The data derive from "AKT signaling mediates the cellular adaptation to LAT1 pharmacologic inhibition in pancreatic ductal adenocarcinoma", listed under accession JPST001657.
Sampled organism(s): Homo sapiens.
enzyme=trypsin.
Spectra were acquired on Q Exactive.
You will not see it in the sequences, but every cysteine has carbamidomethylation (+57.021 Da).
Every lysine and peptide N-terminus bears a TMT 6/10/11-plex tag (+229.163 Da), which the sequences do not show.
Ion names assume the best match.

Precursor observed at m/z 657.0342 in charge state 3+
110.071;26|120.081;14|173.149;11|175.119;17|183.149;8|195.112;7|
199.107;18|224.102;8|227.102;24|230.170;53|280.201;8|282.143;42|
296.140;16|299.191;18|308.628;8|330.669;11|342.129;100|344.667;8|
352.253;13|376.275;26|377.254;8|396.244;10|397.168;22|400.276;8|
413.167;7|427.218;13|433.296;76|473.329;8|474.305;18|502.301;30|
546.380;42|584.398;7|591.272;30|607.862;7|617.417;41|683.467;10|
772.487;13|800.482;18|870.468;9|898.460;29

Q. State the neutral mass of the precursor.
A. M = (m/z − 1.00728) × 3 = 1968.081 Da.

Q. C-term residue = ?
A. Residue: lysine (K).

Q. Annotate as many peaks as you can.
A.
230.170: whole tag
342.129: internal PED
376.275: y1
396.244: b2-H3PO4
397.168: b1
433.296: y2
502.301: internal PPPPI
546.380: y3
591.272: b3
617.417: y4
800.482: b6-H3PO4
870.468: a6
898.460: b6

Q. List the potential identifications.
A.
1) S(ph)PPPPIPEDIALGK, 99%

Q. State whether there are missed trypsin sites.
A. Missed cleavages: none.

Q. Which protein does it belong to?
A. Zinc finger CCCH domain-containing protein 13 (ZC3H13, Q5T200), residues 265 to 278.

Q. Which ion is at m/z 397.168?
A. The ion observed at m/z 397.168 is b1. It represents the first residue (S), charge 1+.